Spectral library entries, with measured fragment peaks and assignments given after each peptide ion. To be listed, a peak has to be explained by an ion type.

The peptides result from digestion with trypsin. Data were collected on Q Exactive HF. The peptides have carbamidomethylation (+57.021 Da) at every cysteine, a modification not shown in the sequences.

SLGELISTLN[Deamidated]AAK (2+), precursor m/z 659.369
218.151: I = 0.13 = y2
300.157: I = 0.57 = int(LGE)
359.194: I = 0.16 = a4
369.178: I = 0.21 = b4-H2O
387.189: I = 0.36 = b4
404.217: I = 0.20 = y4
472.280: I = 0.12 = a5
482.264: I = 0.13 = b5-H2O
500.273: I = 0.14 = b5
517.300: I = 0.13 = y5
618.350: I = 0.16 = y6
705.381: I = 1.00 = y7
818.466: I = 0.65 = y8
931.549: I = 0.38 = y9
1117.617: I = 0.56 = y11
Confidence in the match: 99%